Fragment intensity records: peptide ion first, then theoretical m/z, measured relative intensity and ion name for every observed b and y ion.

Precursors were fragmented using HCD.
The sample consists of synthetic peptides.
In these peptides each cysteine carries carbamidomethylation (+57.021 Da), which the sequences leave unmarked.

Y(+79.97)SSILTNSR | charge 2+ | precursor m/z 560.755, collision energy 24
175.119 = 2 y1 / 262.151 = 5 y2 / 295.666 = 2 y5^2 / 331.069 = 26 b2 / 376.194 = 15 y3 /
395.725 = 2 y7^2 / 418.101 = 18 b3 / 477.242 = 63 y4 / 531.185 = 11 b4 / 590.326 = 100 y5 /
644.269 = 9 b5 / 703.410 = 23 y6 / 745.317 = 2 b6 / 790.442 = 36 y7 / 877.474 = 5 y8

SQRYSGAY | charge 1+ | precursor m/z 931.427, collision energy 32
182.081 = 10 y1 / 216.098 = 75 b2 / 372.199 = 100 b3 / 535.262 = 22 b4 / 560.235 = 20 y5 /
622.294 = 11 b5 / 679.316 = 18 b6 / 716.336 = 26 y6 / 750.353 = 45 b7

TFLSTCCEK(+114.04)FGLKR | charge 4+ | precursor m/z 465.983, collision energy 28
175.119 = 9 y1 / 249.123 = 34 b2 / 303.214 = 5 y2 / 310.698 = 3 y5^2 / 362.207 = 6 b3 /
384.538 = 2 y8^3 / 416.298 = 2 y3 / 431.767 = 11 y6^2 / 437.881 = 10 y9^3 / 449.239 = 4 b4 /
471.564 = 16 y10^3 / 473.319 = 16 y4 / 496.288 = 13 y7^2 / 500.575 = 16 y11^3 / 538.269 = 21 y12^3 /
550.287 = 6 b5 / 576.303 = 52 y8^2 / 620.388 = 13 y5 / 656.318 = 45 y9^2 / 706.842 = 50 y10^2 /
750.358 = 100 y11^2 / 806.900 = 3 y12^2 / 862.526 = 4 y6 / 1151.599 = 2 y8

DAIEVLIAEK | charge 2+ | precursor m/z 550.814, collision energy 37
147.113 = 27 y1 / 187.071 = 68 b2 / 276.155 = 26 y2 / 300.155 = 30 b3 / 347.193 = 100 y3 /
429.198 = 19 b4 / 460.277 = 56 y4 / 528.266 = 6 b5 / 573.361 = 53 y5 / 641.350 = 1 b6 /
672.429 = 74 y6 / 801.472 = 99 y7 / 914.556 = 16 y8

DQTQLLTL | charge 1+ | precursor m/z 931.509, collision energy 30
233.150 = 8 y2 / 244.093 = 71 b2 / 345.140 = 28 b3 / 473.199 = 51 b4 / 586.283 = 100 b5 /
699.367 = 13 b6 / 800.415 = 6 b7

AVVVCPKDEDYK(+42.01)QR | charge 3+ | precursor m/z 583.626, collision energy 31
171.113 = 32 b2 / 175.119 = 3 y1 / 270.181 = 11 b3 / 303.178 = 3 y2 / 473.283 = 5 y3 /
562.273 = 12 y8^2 / 610.799 = 71 y9^2 / 636.346 = 15 y4 / 690.814 = 91 y10^2 / 740.348 = 44 y11^2 /
751.373 = 6 y5 / 789.883 = 100 y12^2 / 839.417 = 6 y13^2 / 880.416 = 9 y6 / 995.443 = 19 y7 /
1123.538 = 7 y8 / 1220.591 = 40 y9 / 1380.621 = 4 y10

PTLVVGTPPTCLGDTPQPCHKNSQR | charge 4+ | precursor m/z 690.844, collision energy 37
175.119 = 10 y1 / 199.108 = 21 b2 / 303.178 = 2 y2 / 312.192 = 32 b3 / 385.207 = 7 y6^2 /
390.210 = 9 y3 / 411.260 = 33 b4 / 465.222 = 6 y7^2 / 504.252 = 20 y4 / 510.329 = 13 b5 /
513.749 = 49 y8^2 / 567.350 = 7 b6 / 626.304 = 39 y10^2 / 632.347 = 25 y5 / 665.976 = 2 y17^3 /
668.398 = 16 b7 / 676.828 = 32 y11^2 / 698.327 = 13 y18^3 / 734.341 = 4 y12^2 / 762.852 = 35 y13^2 /
765.451 = 2 b8 / 769.406 = 22 y6 / 819.394 = 10 y14^2 / 899.410 = 7 y15^2 / 929.437 = 9 y7 /
949.933 = 6 y16^2 / 963.551 = 2 b10 / 998.460 = 5 y17^2 / 1026.490 = 100 y8 / 1046.986 = 1 y18^2 /
1123.582 = 2 b11 / 1154.548 = 7 y9 / 1251.601 = 24 y10 / 1352.649 = 6 y11 / 1524.697 = 4 y13

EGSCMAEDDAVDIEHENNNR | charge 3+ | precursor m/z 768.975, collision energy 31
175.119 = 19 y1 / 187.071 = 15 b2 / 274.103 = 5 b3 / 289.162 = 7 y2 / 392.178 = 14 y6^2 /
403.205 = 7 y3 / 434.134 = 7 b4 / 456.700 = 4 y7^2 / 513.242 = 15 y8^2 / 517.248 = 24 y4 /
570.755 = 21 y9^2 / 620.289 = 14 y10^2 / 646.290 = 38 y5 / 655.808 = 30 y11^2 / 713.321 = 23 y12^2 /
770.835 = 45 y13^2 / 783.349 = 68 y6 / 835.356 = 50 y14^2 / 870.875 = 100 y15^2 / 912.392 = 65 y7 /
936.395 = 39 y16^2 / 1016.410 = 11 y17^2 / 1025.476 = 33 y8 / 1140.503 = 64 y9 / 1239.571 = 22 y10 /
1310.608 = 8 y11 / 1425.635 = 4 y12

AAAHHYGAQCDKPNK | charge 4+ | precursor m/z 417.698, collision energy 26
143.081 = 34 b2 / 147.113 = 12 y1 / 243.655 = 5 y4^2 / 244.622 = 5 b5^2 / 261.156 = 5 y2 /
301.169 = 1 y5^2 / 326.154 = 2 b6^2 / 351.178 = 5 b4 / 354.664 = 12 b7^2 / 358.208 = 29 y3 /
381.184 = 6 y6^2 / 390.183 = 4 b8^2 / 394.185 = 4 y10^3 / 439.872 = 15 y11^3 / 445.213 = 4 y7^2 /
454.212 = 7 b9^2 / 480.732 = 7 y8^2 / 485.558 = 47 y12^3 / 486.303 = 11 y4 / 488.236 = 9 b5 /
509.243 = 100 y9^2 / 532.916 = 96 y14^3 / 534.227 = 2 b10^2 / 590.774 = 30 y10^2 / 591.741 = 4 b11^2 /
601.330 = 10 y5 / 651.300 = 6 b6 / 659.304 = 59 y11^2 / 708.321 = 7 b7 / 727.833 = 4 y12^2 /
761.361 = 22 y6 / 763.352 = 3 y13^2 / 779.358 = 2 b8 / 889.420 = 3 y7 / 907.417 = 1 b9 /
1017.478 = 5 y9 / 1180.542 = 2 y10

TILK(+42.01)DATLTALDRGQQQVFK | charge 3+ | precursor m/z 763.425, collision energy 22
215.139 = 39 b2 / 294.181 = 2 y2 / 328.223 = 10 b3 / 498.329 = 11 b4 / 613.356 = 3 b5 /
645.352 = 2 y11^2 / 695.875 = 7 y12^2 / 752.418 = 4 y13^2 / 802.941 = 11 y14^2 / 838.460 = 14 y15^2 /
895.973 = 71 y16^2 / 981.026 = 54 y17^2 / 1037.568 = 100 y18^2 / 1094.110 = 1 y19^2

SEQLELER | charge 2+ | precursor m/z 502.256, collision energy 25
175.119 = 11 y1 / 217.082 = 67 b2 / 304.162 = 20 y2 / 345.140 = 43 b3 / 394.219 = 32 y6^2 /
417.246 = 37 y3 / 458.225 = 11 b4 / 458.740 = 3 y7^2 / 546.288 = 69 y4 / 587.267 = 5 b5 /
659.372 = 92 y5 / 700.351 = 2 b6 / 787.431 = 100 y6

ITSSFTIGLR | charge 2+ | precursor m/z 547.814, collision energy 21
175.119 = 3 y1 / 215.139 = 70 b2 / 288.203 = 2 y2 / 302.171 = 1 b3 / 345.224 = 13 y3 /
353.716 = 1 y6^2 / 389.203 = 3 b4 / 440.748 = 6 y8^2 / 458.309 = 7 y4 / 491.272 = 9 y9^2 /
536.271 = 4 b5 / 559.356 = 21 y5 / 637.319 = 2 b6 / 706.425 = 15 y6 / 750.403 = 1 b7 /
793.457 = 14 y7 / 880.489 = 100 y8 / 981.536 = 23 y9

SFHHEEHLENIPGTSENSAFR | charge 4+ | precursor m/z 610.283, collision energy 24
175.119 = 5 y1 / 297.653 = 4 y5^2 / 322.187 = 11 y2 / 362.175 = 3 y6^2 / 372.167 = 3 b3 /
393.224 = 20 y3 / 405.691 = 8 y7^2 / 452.688 = 3 b7^2 / 456.215 = 3 y8^2 / 480.257 = 31 y4 /
509.226 = 5 b4 / 509.904 = 2 b13^3 / 533.252 = 17 y10^2 / 543.587 = 5 b14^3 / 557.941 = 5 y15^3 /
573.752 = 6 b9^2 / 594.299 = 69 y5 / 630.773 = 69 b10^2 / 638.268 = 2 b5 / 682.636 = 5 b18^3 /
687.315 = 100 b11^2 / 706.315 = 6 b19^3 / 723.342 = 22 y6 / 735.842 = 3 b12^2 / 764.352 = 23 b13^2 /
810.374 = 19 y7 / 814.876 = 11 b14^2 / 858.392 = 4 b15^2 / 904.370 = 1 b7 / 911.422 = 2 y8 /
922.914 = 5 b16^2 / 968.443 = 4 y9 / 1017.454 = 2 b8 / 1065.496 = 2 y10 / 1260.539 = 1 b10 /
1373.623 = 9 b11

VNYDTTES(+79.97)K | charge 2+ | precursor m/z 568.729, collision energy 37
147.113 = 7 y1 / 214.119 = 100 b2 / 314.111 = 16 y2 / 377.182 = 4 b3 / 443.154 = 3 y3 /
492.209 = 1 b4 / 544.201 = 9 y4 / 645.249 = 25 y5 / 760.276 = 17 y6 / 1037.382 = 8 y8